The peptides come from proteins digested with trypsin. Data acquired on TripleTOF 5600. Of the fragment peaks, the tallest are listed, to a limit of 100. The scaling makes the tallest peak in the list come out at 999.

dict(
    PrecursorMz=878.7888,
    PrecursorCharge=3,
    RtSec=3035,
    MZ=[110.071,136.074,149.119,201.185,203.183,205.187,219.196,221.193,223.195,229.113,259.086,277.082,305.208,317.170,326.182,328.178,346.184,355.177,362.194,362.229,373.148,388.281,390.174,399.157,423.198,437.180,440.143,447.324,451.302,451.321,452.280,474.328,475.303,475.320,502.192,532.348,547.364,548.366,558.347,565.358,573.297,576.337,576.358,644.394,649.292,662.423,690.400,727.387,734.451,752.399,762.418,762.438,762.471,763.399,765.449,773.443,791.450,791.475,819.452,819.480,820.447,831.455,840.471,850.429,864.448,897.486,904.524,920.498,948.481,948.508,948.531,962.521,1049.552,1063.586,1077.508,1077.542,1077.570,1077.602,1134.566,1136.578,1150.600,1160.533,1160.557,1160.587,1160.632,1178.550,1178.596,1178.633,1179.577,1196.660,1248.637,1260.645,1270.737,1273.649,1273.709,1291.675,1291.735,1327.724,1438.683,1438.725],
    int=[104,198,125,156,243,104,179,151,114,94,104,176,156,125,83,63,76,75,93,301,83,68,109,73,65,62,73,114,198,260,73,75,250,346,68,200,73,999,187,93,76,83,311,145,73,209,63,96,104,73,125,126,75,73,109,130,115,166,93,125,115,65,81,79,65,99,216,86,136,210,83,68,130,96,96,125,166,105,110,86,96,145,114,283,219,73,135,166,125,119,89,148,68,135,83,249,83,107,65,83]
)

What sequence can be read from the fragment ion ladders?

The precursor at m/z 878.7888, charge 3+, has a neutral mass of 2633.345 Da.

For the y series, read from the C-terminus and start from water plus a proton (19.018):
y1 451.321: +432.303 = K(+304.21)
y2 548.366: +97.045 = P
y3 662.423: +114.057 = N
y4 791.450: +129.027 = E
y5 904.524: +113.074 = L/I
Spacing between the final y ion and MH+: 1729.83 = an open gap

Series: b; read from: N-terminus; start: a proton (1.007):
b1 362.229: +361.222 = G with the terminal +304.21
b2 475.320: +113.091 = L/I
b3 576.358: +101.038 = T
b4 762.438: +186.080 = W
b? 948.508: +186.070 = a gap consistent with W, or A + D, or E + G
b? 1077.542: +129.034 = E
b? 1178.596: +101.054 = T
b? 1291.675: +113.079 = L/I
b? 1438.725: +147.050 = M(+15.99)

The complement of y 904.524 lies 292.11 from b 1438.725: a gap consistent with E + Y

That gives (itraq8)-GLTW[186.070]ETLM(ox)[292.11]LENPK(itraq8); these steps do not settle the rest. Each L may be isoleucine.

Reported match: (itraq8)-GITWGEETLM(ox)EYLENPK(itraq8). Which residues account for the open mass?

186.070: GE, 186.064 by calculation
292.11: EY, 292.106 by calculation
Peptide mass: 2633.351 Da (calculated).

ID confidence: 99%
Assigned peaks: {"136.074": "immonium Y", "362.229": "b1", "373.148": "internal-WGE", "440.143": "internal-M(ox)EY", "447.324": "a2", "451.321": "y1", "475.320": "b2", "502.192": "internal-WGEE", "548.366": "y2", "558.347": "b3-H2O", "576.358": "b3", "662.423": "y3", "734.451": "a4", "762.438": "b4", "773.443": "y4-H2O", "791.450": "y4", "819.480": "b5", "904.524": "y5", "948.508": "b6", "1049.552": "a7", "1077.542": "b7", "1150.600": "a8", "1160.587": "b8-H2O", "1178.596": "b8", "1178.633": "y7-H2O", "1196.660": "y7", "1273.649": "b9-H2O", "1291.675": "b9", "1438.725": "b10"}